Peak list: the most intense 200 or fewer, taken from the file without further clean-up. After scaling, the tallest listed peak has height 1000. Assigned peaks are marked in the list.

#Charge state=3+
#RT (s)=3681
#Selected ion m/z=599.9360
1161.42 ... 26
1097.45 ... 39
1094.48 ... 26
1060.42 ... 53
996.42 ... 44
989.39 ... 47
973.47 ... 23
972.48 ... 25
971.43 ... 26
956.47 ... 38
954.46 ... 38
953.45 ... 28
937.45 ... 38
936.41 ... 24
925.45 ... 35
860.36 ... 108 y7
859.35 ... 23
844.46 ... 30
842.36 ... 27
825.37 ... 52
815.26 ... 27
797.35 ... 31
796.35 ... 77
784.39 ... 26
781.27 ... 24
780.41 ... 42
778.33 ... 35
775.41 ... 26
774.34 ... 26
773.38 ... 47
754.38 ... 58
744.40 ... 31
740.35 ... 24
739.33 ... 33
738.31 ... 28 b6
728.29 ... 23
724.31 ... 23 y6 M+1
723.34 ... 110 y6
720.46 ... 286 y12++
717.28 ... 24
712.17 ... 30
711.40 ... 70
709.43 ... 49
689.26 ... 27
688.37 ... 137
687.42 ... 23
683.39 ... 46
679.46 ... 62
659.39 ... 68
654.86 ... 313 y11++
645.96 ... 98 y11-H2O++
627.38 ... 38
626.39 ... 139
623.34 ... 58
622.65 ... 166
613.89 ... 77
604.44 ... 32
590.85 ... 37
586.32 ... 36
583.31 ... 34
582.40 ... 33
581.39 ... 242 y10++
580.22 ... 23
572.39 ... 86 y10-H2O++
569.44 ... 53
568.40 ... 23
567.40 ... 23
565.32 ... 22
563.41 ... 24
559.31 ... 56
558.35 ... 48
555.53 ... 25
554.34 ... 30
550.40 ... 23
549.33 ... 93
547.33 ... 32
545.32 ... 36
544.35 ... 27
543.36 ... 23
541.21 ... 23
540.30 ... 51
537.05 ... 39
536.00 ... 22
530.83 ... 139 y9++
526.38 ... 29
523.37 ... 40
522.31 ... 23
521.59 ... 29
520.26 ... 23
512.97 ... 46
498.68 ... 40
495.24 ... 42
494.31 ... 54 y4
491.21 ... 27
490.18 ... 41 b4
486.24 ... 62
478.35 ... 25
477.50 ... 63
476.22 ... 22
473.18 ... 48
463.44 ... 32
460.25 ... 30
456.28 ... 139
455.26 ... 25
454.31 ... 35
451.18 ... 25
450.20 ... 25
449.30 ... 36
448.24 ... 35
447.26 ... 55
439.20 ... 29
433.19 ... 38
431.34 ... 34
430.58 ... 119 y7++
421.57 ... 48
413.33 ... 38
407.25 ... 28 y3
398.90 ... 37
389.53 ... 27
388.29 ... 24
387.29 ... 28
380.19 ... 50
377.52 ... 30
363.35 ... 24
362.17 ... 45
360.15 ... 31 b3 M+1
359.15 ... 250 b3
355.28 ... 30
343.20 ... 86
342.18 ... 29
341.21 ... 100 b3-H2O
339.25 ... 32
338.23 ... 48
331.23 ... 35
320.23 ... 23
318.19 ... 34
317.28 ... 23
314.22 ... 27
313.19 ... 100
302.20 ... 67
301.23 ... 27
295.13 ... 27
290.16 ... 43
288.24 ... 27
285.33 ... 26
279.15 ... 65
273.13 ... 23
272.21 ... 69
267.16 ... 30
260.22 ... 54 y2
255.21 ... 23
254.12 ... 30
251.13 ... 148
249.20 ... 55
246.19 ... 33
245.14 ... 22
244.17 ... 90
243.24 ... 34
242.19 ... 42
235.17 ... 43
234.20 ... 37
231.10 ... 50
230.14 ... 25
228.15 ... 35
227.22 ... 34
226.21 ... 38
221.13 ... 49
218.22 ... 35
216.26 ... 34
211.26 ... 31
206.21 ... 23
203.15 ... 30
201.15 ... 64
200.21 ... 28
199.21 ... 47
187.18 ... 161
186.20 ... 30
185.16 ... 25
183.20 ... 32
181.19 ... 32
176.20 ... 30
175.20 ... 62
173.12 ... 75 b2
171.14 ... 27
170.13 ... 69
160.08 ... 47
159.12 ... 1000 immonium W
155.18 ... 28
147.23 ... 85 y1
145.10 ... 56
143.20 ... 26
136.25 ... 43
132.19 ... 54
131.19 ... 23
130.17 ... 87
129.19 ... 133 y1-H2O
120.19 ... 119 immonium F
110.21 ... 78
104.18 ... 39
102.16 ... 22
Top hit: DGWMFTAEHTQSM[+15.9949]LK 99%
PTMs: oxidation on M13; Error: -0.0 ppm

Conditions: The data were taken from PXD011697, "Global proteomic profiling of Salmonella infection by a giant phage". Sample origin: Salmonella phage SPN3US. Experimental condition: material: cells; medium: M9CA medium with glucose. Enzyme used for proteolysis: trypsin. Note that the instrument was Orbitrap Fusion Lumos. Fragments were measured at unit resolution, so match them within 0.5 m/z.